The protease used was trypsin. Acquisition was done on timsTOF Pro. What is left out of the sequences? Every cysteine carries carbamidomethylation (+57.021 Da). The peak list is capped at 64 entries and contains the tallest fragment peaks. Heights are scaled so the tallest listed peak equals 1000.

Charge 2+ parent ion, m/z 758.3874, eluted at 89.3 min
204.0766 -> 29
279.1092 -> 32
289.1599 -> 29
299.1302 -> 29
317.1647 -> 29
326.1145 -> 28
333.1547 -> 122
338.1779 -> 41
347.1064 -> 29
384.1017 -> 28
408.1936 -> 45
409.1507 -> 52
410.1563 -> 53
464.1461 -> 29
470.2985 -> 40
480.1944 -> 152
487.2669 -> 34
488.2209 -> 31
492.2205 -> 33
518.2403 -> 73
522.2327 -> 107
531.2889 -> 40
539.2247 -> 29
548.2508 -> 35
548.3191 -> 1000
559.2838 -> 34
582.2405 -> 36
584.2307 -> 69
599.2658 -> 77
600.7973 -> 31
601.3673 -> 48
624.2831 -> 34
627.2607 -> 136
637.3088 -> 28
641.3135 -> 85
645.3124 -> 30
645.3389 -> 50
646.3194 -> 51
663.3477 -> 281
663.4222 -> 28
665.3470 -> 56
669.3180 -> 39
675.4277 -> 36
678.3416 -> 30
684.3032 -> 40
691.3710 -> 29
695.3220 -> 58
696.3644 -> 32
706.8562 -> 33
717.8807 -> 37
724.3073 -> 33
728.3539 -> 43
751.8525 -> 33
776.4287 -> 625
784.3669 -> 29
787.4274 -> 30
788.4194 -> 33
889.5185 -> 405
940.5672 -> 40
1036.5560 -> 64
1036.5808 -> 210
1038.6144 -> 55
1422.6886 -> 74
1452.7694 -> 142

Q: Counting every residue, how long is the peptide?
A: A total of 12 residues.

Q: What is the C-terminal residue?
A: Arginine, written R.

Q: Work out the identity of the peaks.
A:
333.15 → b3
338.18 → y2
408.19 → M[Oxidation]FI internal
409.15 → FNM[Oxidation] internal
480.19 → b4
531.29 → y4-NH3
548.32 → y4
599.27 → a5
627.26 → b5
645.34 → y5-H2O
646.32 → y5-NH3
663.35 → y5
776.43 → y6
889.52 → y7
1036.58 → y8

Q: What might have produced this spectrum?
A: AFNM[Oxidation]FILDPIYR (prob. 99%)